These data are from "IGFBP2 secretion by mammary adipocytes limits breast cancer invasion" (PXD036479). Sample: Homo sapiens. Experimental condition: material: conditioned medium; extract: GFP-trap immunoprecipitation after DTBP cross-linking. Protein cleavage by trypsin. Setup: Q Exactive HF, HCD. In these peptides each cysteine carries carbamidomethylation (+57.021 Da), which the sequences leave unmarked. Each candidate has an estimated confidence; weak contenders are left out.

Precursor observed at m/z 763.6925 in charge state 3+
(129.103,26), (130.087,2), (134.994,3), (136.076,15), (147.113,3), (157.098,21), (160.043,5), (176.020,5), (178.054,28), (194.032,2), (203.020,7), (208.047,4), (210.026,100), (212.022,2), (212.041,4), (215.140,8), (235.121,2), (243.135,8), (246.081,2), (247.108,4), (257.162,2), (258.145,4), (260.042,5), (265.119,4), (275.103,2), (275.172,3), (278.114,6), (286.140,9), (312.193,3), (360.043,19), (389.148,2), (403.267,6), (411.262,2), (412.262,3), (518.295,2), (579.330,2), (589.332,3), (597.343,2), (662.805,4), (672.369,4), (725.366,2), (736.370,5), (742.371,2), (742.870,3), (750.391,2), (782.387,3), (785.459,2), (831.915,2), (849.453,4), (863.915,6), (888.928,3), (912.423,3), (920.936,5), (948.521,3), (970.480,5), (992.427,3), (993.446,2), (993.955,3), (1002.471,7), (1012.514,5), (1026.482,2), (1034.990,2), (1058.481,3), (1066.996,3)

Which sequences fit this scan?
[Carbamyl]-LEYNYNSHNVYIM[Oxidation]ADKQK (prob. 0.85)

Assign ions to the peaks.
129.103 a1, 130.087 y1-NH3, 136.076 Y immonium, 147.113 y1, 157.098 b1, 257.162 y2-H2O, 258.145 a2, 275.172 y2, 286.140 b2, 403.267 y3, 518.295 y4, 589.332 y5, 672.369 y6-CH4SO, 725.366 y12²⁺, 736.370 y6, 750.391 y13-CH4SO²⁺, 782.387 y13²⁺, 785.459 y7-CH4SO, 831.915 y14-CH4SO²⁺, 849.453 y7, 863.915 y14²⁺, 912.423 y15-NH3²⁺, 920.936 y15²⁺, 948.521 y8-CH4SO, 993.955 y16-NH3²⁺, 1002.471 y16²⁺, 1012.514 y8, 1034.990 y17-CH4SO²⁺, 1058.481 y17-NH3²⁺, 1066.996 y17²⁺

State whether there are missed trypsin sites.
The count is 1, after K16.

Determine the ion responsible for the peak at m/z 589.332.
m/z 589.332 corresponds to y5, i.e. the last 5 residues (ADKQK), charge 1+.